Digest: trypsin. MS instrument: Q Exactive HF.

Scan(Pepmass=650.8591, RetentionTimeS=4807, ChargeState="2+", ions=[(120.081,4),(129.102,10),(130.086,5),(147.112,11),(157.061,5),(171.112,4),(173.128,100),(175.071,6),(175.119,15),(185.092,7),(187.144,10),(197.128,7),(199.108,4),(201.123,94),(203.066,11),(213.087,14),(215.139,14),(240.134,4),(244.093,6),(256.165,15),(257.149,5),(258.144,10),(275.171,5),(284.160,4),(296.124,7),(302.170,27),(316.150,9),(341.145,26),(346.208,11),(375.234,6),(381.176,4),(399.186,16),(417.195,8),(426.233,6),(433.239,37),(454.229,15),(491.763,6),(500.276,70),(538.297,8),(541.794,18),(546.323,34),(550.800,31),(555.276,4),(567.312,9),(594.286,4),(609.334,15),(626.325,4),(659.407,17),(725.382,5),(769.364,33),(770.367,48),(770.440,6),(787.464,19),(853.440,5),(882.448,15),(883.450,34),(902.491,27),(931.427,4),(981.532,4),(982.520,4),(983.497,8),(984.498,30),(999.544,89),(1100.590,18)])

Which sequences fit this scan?
SLTPDQILSAQK - 99%

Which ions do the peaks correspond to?
y1 147.112, y2 275.171, y3 346.208, y4 433.239, y5 546.323, y6 659.407, y7 787.464, y8 902.491, y9 999.544, y9++ 500.276, y10 1100.590, y10++ 550.800, b2 201.123, b3 302.170, y1-H2O 129.102, y1-NH3 130.086, y2-NH3 258.144, y7-NH3 770.440, y9-H2O 981.532, y9-NH3 982.520, y9-NH3++ 491.763, y10-H2O++ 541.794, b3-H2O 284.160, a2 173.128, internal-TP-CO 171.112, internal-PD-CO 185.092, internal-LT-CO 187.144, internal-LT-H2O 197.128, internal-TP 199.108, internal-PD 213.087, internal-LT 215.139, internal-DQ 244.093, internal-PDQ 341.145, internal-PDQI 454.229, internal-PDQIL 567.312

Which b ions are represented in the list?
b2 and b3.

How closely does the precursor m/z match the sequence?
Taking 650.8590 as the calculated m/z, the error equals +0.2 ppm.